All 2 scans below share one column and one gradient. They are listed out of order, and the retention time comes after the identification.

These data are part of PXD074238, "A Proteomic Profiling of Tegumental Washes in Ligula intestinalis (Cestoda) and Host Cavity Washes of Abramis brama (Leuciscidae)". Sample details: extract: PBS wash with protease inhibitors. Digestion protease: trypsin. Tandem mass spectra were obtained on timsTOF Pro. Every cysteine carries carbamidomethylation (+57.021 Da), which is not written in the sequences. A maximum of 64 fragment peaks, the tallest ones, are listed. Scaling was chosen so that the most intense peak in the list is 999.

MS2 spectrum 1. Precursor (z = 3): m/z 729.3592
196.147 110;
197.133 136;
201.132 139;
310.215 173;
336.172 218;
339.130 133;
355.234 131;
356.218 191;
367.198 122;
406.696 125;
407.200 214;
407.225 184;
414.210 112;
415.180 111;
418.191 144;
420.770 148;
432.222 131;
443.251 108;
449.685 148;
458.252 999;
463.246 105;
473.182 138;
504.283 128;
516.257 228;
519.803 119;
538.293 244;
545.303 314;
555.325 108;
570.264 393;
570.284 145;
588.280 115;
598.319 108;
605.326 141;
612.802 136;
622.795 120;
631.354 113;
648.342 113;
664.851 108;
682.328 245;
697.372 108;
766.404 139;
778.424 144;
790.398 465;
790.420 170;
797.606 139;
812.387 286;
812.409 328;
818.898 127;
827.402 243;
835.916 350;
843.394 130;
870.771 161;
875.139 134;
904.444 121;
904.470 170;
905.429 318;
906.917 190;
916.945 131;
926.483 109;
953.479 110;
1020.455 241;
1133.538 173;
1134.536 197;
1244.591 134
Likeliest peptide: EILCPAQIQLDN(deam)GQFWPR 0.98
Fragment annotation:
458.252 y3 +WPR
605.326 y4 +F
367.198 y5^2 +Q
790.398 y6 +G
905.429 y7 +N(deam)
1020.455 y8 +D
1133.538 y9 +L
835.916 y14^2
356.218 b3 +EIL
516.257 b4 +C
812.387 b7 +PAQ
1244.591 y10-NH3
622.795 y10-NH3^2
827.402 y14-NH3^2
906.917 y15-H2O^2
355.234 internal IQL
1134.536 y9 13C
Retention time: 63.7 min

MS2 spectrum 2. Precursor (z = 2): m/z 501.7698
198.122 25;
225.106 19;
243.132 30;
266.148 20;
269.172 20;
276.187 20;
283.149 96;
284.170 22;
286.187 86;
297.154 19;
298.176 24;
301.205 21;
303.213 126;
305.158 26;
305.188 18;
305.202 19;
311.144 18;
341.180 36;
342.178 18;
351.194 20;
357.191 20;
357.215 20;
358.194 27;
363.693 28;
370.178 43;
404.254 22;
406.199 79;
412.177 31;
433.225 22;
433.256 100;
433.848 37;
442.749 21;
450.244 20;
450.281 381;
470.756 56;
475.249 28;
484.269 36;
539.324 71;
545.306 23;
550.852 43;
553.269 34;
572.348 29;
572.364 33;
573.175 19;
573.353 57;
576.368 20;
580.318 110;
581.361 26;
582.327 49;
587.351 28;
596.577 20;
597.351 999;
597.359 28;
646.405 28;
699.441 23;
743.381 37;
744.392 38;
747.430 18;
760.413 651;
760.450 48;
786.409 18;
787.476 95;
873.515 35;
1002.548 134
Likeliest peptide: (fo)-TLYFFKR 0.85; another sequence or form 0.15
Fragment annotation:
303.213 y2 +KR
450.281 y3 +F
597.351 y4 +F
760.413 y5 +Y
873.515 y6 +L
243.132 b2 +(fo)-TL
406.199 b3 +Y
553.269 b4 +F
286.187 y2-NH3
433.256 y3-NH3
580.318 y4-NH3
743.381 y5-NH3
Retention time: 52.0 min